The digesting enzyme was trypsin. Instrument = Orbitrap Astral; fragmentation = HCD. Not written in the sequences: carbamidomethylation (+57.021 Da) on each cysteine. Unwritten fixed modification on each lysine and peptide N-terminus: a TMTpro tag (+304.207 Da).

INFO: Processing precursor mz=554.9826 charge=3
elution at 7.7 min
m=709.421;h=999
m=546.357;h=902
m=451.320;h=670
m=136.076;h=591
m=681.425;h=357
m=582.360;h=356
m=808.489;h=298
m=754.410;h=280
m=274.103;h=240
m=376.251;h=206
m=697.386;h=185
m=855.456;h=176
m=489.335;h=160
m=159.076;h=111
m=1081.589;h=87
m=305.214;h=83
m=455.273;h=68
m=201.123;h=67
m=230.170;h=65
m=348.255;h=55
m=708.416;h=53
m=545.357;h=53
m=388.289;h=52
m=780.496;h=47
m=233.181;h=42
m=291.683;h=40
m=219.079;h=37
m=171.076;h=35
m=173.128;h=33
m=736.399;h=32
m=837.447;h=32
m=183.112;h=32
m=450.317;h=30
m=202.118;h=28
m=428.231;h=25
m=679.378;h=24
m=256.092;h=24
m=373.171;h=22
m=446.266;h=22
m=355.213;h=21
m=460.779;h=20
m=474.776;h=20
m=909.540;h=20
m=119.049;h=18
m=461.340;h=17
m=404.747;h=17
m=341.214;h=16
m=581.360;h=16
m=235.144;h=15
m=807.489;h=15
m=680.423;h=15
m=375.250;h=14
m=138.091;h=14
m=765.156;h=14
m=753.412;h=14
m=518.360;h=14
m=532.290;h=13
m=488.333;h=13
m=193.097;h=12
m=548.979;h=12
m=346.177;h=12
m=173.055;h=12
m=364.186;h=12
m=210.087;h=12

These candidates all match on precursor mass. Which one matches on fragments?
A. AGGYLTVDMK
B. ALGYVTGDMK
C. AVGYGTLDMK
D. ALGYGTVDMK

B, namely ALGYVTGDMK. b and y ions matched to peaks: 6 for A, 14 for B, 6 for C and 9 for D.

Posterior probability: 0.99
Matched peaks: immonium Y (136.076), internal-TG (159.076), internal-GD (173.055), internal-VT-CO (173.128), internal-VT-H2O (183.112), internal-VT (201.123), internal-TGD-H2O (256.092), internal-TGD (274.103), y2++ (291.683), tag ion (305.214), internal-YVT-H2O (346.177), a1 (348.255), internal-YVT (364.186), internal-VTGD (373.171), b1 (376.251), y5++ (428.231), y1 (451.320), a2 (461.340), b2 (489.335), a3 (518.360), b3 (546.357), p-H2O+++ (548.979), y2 (582.360), y3-H2O (679.378), a4 (681.425), y3 (697.386), b4 (709.421), y4-H2O (736.399), y4 (754.410), a5 (780.496), b5 (808.489), y5-H2O (837.447), y5 (855.456), b6 (909.540), b8 (1081.589)